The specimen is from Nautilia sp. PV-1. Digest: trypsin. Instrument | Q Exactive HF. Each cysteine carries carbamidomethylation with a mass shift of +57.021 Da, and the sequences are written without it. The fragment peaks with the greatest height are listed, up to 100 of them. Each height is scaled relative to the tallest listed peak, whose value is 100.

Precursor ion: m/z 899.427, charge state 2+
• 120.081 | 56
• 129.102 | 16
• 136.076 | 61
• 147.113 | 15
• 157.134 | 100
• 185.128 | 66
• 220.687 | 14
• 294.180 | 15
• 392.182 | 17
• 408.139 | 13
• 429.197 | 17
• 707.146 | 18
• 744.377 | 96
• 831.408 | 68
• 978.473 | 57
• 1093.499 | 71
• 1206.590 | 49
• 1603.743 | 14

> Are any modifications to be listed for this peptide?
No.

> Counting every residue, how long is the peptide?
Length: 15 residues.

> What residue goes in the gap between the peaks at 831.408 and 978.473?
Between the peaks lies a gap of 147.065, matching phenylalanine (F), for which the residue mass is 147.068.

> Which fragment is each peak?
157.134 a2, 744.377 y6, 1093.499 y9, 831.408 y7, 185.128 b2, 136.076 immonium Y, 978.473 y8, 120.081 immonium F, 1206.590 y10, 392.182 int DYL, 429.197 b4, 129.102 y1-H2O, 147.113 y1, 408.139 int EDY

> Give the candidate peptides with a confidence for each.
- AIEDYLDFSPELEEK (prob. 0.99)